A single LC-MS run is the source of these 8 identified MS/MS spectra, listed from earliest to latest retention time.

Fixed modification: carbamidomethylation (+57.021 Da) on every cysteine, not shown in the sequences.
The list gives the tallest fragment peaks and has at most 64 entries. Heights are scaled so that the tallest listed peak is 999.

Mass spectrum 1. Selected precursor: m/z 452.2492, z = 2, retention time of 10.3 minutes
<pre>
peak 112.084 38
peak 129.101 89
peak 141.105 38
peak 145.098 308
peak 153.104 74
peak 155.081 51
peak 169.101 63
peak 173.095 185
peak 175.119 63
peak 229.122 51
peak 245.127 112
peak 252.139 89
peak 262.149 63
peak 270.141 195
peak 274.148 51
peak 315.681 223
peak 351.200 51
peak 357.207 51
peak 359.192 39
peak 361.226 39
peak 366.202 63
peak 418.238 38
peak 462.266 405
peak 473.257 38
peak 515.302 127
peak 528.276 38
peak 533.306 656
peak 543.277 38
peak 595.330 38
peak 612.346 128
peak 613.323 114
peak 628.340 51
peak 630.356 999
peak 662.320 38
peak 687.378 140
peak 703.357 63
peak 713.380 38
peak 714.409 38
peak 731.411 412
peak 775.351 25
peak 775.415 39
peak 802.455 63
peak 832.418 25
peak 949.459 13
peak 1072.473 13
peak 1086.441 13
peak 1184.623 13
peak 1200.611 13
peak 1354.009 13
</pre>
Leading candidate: TATPATVSR
Conf.: almost certain
Monoisotopic mass: 902.4821 Da | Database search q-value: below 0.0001 | Source protein: Dynein axonemal heavy chain 17 (DNAH17, A0A5F9D8M1) | Position in protein: 1467-1475
Peak identities: 145.098: a2 | 155.081: b2-H2O | 173.095: b2 | 175.119: y1 | 245.127: y2-NH3 | 262.149: y2 | 315.681: y6 2+ | 357.207: y7-H2O 2+ | 359.192: int ATVS | 361.226: y3 | 366.202: y7 2+ | 462.266: y4 | 515.302: y5-H2O | 533.306: y5 | 543.277: b6 | 612.346: y6-H2O | 613.323: y6-NH3 | 630.356: y6 | 731.411: y7 | 802.455: y8

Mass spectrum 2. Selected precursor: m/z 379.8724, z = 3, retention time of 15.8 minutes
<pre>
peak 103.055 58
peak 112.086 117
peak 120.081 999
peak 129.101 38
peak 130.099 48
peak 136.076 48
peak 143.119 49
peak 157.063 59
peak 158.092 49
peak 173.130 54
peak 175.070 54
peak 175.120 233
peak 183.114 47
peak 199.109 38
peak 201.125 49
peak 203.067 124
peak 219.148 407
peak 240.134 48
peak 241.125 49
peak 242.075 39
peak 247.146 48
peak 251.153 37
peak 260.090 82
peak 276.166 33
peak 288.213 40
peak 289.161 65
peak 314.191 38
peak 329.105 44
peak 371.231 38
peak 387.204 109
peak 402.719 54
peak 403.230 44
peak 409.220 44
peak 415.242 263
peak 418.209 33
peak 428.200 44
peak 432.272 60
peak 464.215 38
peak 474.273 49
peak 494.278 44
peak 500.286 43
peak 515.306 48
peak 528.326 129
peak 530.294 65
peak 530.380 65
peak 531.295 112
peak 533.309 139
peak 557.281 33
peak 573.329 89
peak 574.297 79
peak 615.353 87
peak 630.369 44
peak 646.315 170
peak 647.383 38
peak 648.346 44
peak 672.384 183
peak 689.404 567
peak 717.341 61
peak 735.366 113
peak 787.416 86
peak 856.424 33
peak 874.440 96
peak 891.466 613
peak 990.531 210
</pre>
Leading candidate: FVSDGSITRR
Conf.: almost certain
Monoisotopic mass: 1136.5938 Da | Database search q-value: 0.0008 | Source protein: Scavenger receptor cysteine-rich domain-containing protein DMBT1 (Dmbt1, Q95218) | Position in protein: 1283-1292
Peak identities: 112.086: immonium R-NH3 | 120.081: immonium F | 158.092: y1-NH3 | 173.130: int SI-CO | 175.070: int SD-CO | 175.120: y1 | 183.114: int SI-H2O | 201.125: int SI | 203.067: int SD | 219.148: a2 | 247.146: b2 | 260.090: int SDG | 314.191: y2-NH3 | 402.719: y7 2+ | 415.242: y3-NH3 | 432.272: y3 | 528.326: y4-NH3 | 615.353: y5-NH3 | 672.384: y6-NH3 | 689.404: y6 | 787.416: y7-NH3 | 874.440: y8-NH3 | 891.466: y8 | 990.531: y9

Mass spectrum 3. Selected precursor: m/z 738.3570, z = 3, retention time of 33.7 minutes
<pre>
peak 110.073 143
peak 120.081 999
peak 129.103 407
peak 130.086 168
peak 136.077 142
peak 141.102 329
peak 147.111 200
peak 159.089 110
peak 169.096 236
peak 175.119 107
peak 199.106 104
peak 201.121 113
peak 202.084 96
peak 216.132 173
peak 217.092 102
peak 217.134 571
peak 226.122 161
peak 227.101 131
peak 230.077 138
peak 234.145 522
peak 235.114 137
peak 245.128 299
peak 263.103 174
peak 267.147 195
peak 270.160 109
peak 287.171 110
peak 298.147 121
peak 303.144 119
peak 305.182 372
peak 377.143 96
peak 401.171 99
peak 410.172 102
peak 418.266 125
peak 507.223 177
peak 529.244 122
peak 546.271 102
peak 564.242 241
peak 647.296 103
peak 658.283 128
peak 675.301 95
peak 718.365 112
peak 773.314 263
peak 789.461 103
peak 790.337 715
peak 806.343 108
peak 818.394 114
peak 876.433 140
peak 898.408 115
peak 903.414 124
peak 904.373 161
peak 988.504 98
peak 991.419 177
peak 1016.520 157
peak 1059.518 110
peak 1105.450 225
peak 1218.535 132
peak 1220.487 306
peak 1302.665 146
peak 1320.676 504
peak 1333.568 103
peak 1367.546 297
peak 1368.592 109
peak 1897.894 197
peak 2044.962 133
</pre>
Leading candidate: APFFDNSNPEYREDIIASK
Conf.: highly likely
Monoisotopic mass: 2212.0437 Da | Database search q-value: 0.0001 | Source protein: Sperm equatorial segment protein 1 (SPESP1, G1TZA8) | Position in protein: 234-252
Peak identities: 120.081: immonium F | 129.103: y1-H2O | 130.086: y1-NH3 | 136.077: immonium Y | 141.102: a2 | 147.111: y1 | 169.096: b2 | 201.121: y4-NH3 2+ | 216.132: y2-H2O | 234.145: y2 | 287.171: y3-H2O | 305.182: y3 | 377.143: int FDN | 410.172: int FFD | 418.266: y4 | 507.223: int PFFD | 564.242: int YRED | 790.337: int PEYRED | 818.394: y14 2+ | 898.408: b15 2+ | 1302.665: y11-H2O | 1320.676: y11 | 1897.894: y16 | 2044.962: y17

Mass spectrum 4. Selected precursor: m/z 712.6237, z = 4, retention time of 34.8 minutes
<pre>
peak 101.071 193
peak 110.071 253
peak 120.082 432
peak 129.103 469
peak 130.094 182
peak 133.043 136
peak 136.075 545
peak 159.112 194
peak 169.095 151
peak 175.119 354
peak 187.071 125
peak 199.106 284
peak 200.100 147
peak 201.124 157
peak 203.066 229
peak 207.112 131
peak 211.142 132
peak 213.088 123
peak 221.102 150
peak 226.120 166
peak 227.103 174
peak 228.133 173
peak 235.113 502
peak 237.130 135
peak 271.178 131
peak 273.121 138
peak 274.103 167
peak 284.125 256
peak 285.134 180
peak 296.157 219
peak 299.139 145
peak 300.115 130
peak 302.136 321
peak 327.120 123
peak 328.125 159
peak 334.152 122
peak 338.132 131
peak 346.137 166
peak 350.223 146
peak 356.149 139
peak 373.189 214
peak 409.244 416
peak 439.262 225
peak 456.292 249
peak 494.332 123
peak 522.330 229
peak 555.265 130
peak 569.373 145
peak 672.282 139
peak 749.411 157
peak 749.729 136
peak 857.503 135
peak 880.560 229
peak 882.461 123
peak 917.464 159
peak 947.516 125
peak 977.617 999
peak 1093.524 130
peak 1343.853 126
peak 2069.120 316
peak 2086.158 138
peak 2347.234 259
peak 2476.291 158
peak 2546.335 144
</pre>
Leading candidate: VSDAQTCPEECRAPLRPPTILPALR
Conf.: highly likely
Monoisotopic mass: 2846.4531 Da | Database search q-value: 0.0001 | Source protein: Tektin (TEKT5, G1SES1) | Position in protein: 61-85
Peak identities: 101.071: immonium Q | 133.043: immonium C(cam) | 159.112: a2 | 169.095: b2-H2O | 175.119: y1 | 271.178: y2-NH3 | 274.103: int SDA | 284.125: b3-H2O | 302.136: b3 | 409.244: int PPTI | 439.262: y4-NH3 | 456.292: y4 | 522.330: int PPTIL | 569.373: y5 | 672.282: int PEECR | 857.503: y15-NH3 2+ | 880.560: y8 | 977.617: y9 | 1343.853: y12 | 2069.120: y18-NH3 | 2086.158: y18 | 2347.234: y20 | 2546.335: y22

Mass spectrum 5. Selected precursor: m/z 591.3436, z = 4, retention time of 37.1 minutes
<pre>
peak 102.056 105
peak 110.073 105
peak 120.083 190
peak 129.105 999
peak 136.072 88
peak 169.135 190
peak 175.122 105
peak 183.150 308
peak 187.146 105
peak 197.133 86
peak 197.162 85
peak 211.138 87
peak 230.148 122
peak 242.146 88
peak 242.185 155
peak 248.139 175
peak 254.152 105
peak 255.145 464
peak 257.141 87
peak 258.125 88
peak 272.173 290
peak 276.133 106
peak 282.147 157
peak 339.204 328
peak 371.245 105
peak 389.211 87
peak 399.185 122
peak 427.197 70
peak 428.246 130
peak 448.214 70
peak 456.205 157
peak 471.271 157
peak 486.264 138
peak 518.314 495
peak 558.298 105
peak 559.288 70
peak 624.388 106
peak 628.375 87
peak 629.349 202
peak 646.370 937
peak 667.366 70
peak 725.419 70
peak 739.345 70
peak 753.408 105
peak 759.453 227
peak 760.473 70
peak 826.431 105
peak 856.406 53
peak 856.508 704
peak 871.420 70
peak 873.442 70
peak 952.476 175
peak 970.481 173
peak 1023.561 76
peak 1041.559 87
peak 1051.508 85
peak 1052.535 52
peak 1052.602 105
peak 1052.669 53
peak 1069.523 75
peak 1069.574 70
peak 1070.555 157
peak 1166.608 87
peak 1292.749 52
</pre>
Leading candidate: IKPTTKPVSDGSVPVPLQFVPR
Conf.: highly likely
Monoisotopic mass: 2361.3420 Da | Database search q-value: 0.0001
Peak identities: 120.083: immonium F | 175.122: y1 | 242.185: b2 | 255.145: y2-NH3 | 272.173: y2 | 339.204: int PLQ | 371.245: y3 | 518.314: y4 | 629.349: y5-NH3 | 646.370: y5 | 759.453: y6 | 856.508: y7 | 1052.602: y20-NH3 2+ | 1292.749: b13-H2O

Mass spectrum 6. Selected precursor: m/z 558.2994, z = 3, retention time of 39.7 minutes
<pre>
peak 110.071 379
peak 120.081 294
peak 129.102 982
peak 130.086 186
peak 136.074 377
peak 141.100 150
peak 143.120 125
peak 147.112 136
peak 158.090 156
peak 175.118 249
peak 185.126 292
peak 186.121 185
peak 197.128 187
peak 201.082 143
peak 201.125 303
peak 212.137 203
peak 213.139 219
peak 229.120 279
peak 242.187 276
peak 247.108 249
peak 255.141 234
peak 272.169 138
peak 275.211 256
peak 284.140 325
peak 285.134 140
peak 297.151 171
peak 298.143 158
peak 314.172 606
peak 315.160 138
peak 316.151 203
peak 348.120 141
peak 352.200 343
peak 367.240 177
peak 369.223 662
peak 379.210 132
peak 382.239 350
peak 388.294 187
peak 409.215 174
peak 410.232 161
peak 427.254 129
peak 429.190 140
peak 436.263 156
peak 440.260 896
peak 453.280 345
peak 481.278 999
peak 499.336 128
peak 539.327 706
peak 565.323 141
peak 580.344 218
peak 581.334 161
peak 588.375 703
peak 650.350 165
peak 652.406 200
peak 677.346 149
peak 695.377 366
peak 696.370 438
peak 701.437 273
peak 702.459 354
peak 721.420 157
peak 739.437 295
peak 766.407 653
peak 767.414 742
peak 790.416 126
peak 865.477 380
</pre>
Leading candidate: LDSVAGIDYSLVAPPR
Conf.: almost certain
Monoisotopic mass: 1671.8832 Da | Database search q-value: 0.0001 | Source protein: Bactericidal permeability-increasing protein (BPI, Q28739) | Position in protein: 188-203
Peak identities: 136.074: immonium Y | 158.090: y1-NH3 | 175.118: y1 | 201.125: a2 | 229.120: b2 | 255.141: y2-NH3 | 272.169: y2 | 298.143: b3-H2O | 316.151: b3 | 352.200: y3-NH3 | 369.223: y3 | 440.260: y4 | 539.327: y5 | 652.406: y6 | 739.437: y7

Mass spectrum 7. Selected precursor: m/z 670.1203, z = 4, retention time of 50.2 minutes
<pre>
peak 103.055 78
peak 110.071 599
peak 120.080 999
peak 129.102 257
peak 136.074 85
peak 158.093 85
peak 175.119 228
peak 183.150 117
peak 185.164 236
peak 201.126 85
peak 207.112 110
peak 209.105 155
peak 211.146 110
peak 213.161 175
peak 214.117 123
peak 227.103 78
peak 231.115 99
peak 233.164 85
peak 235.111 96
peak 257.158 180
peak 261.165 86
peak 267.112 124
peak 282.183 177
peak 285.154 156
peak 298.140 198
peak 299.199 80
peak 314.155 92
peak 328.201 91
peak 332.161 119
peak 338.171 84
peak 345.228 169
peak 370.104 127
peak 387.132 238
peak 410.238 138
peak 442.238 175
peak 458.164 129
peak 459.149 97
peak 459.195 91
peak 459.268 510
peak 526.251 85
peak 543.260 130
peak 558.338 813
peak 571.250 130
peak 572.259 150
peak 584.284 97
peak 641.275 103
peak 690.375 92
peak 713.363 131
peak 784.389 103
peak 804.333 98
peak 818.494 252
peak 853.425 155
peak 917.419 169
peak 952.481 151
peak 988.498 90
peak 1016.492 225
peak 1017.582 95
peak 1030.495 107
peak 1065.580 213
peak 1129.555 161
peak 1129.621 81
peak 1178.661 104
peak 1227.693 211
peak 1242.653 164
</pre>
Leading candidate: IVVM[Oxidation]AHEGYLIHAPLAQFLVNAVR
Conf.: highly likely
Monoisotopic mass: 2676.4574 Da | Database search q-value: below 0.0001
Peak identities: 110.071: immonium H | 120.080: immonium F | 136.074: immonium Y | 158.093: y1-NH3 | 175.119: y1 | 183.150: int PL-CO | 185.164: a2 | 209.105: int AH | 211.146: int PL | 213.161: b2 | 257.158: y2-NH3 | 267.112: int HE | 282.183: int APL | 285.154: int VNA | 328.201: y3-NH3 | 345.228: y3 | 442.238: y4-NH3 | 459.268: b4 | 558.338: y5 | 818.494: y7 | 853.425: b8 | 988.498: a9 | 1016.492: b9 | 1017.582: y9 | 1065.580: y19-H2O 2+ | 1129.555: b10 | 1178.661: b11-CH4SO | 1242.653: b11

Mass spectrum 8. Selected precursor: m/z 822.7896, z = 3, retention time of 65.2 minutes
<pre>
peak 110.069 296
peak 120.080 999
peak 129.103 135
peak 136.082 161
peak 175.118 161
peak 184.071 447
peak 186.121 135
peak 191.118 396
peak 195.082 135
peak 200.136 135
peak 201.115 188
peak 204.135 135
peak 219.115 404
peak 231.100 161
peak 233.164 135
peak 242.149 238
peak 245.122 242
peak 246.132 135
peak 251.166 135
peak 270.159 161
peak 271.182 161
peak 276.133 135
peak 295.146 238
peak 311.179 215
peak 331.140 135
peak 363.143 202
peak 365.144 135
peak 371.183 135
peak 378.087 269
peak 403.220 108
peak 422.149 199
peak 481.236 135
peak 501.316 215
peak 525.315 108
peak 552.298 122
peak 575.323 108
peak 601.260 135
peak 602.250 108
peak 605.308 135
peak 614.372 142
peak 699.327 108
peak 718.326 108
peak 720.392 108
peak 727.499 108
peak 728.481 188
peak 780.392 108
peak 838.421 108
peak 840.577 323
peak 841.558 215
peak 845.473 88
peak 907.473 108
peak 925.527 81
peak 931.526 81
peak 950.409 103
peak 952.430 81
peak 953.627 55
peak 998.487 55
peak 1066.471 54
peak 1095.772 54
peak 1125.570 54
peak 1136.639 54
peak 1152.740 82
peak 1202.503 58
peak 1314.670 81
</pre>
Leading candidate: AFGSPYLACYALGAAILLLNVLR
Conf.: highly likely
Monoisotopic mass: 2465.3505 Da | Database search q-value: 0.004 | Source protein: Phosphatidylethanolamine N-methyltransferase (PEMT, G1TPR6) | Position in protein: 45-67
Peak identities: 120.080: immonium F | 175.118: y1 | 191.118: a2 | 219.115: b2 | 242.149: int ALG | 271.182: y2-NH3 | 276.133: b3 | 501.316: y4 | 840.577: y7 | 1152.740: y11

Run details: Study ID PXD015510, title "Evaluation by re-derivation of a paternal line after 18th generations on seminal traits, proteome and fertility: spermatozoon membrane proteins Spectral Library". Sample source (organism): Oryctolagus cuniculus cuniculus. The sample: strain: paternal line R; material: spermatozoa. Digest: trypsin. Acquisition instrument: TripleTOF 5600.